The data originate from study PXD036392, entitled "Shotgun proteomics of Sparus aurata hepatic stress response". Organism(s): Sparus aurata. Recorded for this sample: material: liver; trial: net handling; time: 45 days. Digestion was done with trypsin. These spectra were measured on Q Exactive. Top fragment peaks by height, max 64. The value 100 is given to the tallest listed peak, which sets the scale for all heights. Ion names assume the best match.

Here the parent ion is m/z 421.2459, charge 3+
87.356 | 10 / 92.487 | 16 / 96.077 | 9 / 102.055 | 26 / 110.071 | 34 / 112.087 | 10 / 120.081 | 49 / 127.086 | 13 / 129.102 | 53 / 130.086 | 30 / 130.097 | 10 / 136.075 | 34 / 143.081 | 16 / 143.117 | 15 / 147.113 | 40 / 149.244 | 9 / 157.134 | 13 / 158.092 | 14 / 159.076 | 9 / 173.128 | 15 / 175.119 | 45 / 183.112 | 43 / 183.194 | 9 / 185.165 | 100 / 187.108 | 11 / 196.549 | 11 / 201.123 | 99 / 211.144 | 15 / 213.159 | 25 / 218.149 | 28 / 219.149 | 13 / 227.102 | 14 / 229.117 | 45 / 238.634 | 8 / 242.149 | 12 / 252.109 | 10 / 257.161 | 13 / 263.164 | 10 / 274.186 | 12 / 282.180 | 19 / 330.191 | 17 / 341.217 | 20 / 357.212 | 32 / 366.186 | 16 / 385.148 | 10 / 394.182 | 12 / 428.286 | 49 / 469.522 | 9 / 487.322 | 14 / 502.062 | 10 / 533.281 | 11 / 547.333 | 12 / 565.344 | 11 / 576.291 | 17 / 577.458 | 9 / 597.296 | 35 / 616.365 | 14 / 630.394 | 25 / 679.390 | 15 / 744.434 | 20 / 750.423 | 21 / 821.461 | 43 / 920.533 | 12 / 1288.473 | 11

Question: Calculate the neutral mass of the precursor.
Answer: The m/z less the proton mass (1.00728), all multiplied by 3, is 1260.716 Da.

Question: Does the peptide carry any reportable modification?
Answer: Modifications to report: none.

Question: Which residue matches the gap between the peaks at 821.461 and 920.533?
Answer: Gap: 99.072 | Match: valine (V) | Residue mass: 99.068

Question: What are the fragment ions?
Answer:
- 102.055: imm E
- 110.071: imm H
- 129.102: y1-H2O
- 130.086: y1-NH3
- 147.113: y1
- 185.165: a2
- 201.123: y2-NH3
- 213.159: b2
- 218.149: y2
- 242.149: int VAA
- 282.180: int PLA
- 394.182: int AANH
- 428.286: y4
- 565.344: y5
- 679.390: y6
- 750.423: y7
- 821.461: y8
- 920.533: y9

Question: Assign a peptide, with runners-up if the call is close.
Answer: IVEVAANHPLAK
P(correct): 0.99

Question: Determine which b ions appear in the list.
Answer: b2.

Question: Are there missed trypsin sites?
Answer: No, none.

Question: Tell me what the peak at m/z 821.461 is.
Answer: You are looking at y8 at m/z 821.461, which corresponds to the last 8 residues (AANHPLAK), charge 1+.